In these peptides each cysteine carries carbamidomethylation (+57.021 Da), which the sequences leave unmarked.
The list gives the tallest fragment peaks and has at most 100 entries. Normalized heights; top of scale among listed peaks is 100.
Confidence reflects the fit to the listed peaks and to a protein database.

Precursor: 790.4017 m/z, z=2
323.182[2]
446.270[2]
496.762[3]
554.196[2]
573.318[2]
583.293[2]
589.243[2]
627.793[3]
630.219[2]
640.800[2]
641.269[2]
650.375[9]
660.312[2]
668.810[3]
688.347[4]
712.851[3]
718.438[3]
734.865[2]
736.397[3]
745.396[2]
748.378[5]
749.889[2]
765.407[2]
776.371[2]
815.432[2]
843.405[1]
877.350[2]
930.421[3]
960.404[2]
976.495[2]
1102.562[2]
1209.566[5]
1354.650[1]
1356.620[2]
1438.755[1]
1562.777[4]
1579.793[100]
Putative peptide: IIGSGCNLDTARFR - 90%
Molecular formula: C66H110N22O21S
Precursor error: -3.0 ppm
Intensity explained: 68%
Bond coverage: 4 of 13
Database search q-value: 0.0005
Species: Mus musculus
Fragment ions: 1579.793 parent | 650.375 y5 | 748.378 y6-NH3 | 1209.566 y10 | 496.762 y8++ | 668.810 y12-NH3++ | 930.421 b9 | 765.407 y6

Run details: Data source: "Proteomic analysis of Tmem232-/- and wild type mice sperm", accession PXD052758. Taxon: Mus musculus. Experimental condition: material: sperm from caudal epididymis; time: 8 weeks old; multiplexed genotypes: Tmem232 knockout and wild type. The digestion used trypsin. Which instrument? timsTOF Pro. Fragment m/z values are singly charged equivalents where a charge could be assigned, and as recorded otherwise.